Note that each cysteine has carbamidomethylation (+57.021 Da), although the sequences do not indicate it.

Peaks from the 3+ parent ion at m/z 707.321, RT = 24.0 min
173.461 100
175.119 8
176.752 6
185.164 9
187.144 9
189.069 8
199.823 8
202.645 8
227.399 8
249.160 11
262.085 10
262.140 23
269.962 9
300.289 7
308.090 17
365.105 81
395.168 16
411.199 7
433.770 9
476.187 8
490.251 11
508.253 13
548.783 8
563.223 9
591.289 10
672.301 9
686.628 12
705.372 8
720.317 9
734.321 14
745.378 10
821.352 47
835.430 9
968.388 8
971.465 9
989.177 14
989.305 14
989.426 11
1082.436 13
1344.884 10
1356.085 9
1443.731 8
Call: EQHITITAGSNM[+15.9949]SDEDIDK
Match probability: 0.90
Other candidates: none
Modifications: oxidation on M12; Calculated mass: 2118.9375 Da; Intensity explained: 26%; Cleavages seen: 8 of 18; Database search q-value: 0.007; Measured neutral mass: 2118.941 Da
Peak annotations:
262.140 → y2
490.251 → y4
734.321 → y6
821.352 → y7
968.388 → y8
1082.436 → y9
395.168 → b3
508.253 → b4
476.187 → y8-NH3^2+
591.289 → b5-H2O

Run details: Cleaved with trypsin. Recorded with HCD fragmentation (instrument: Orbitrap Fusion).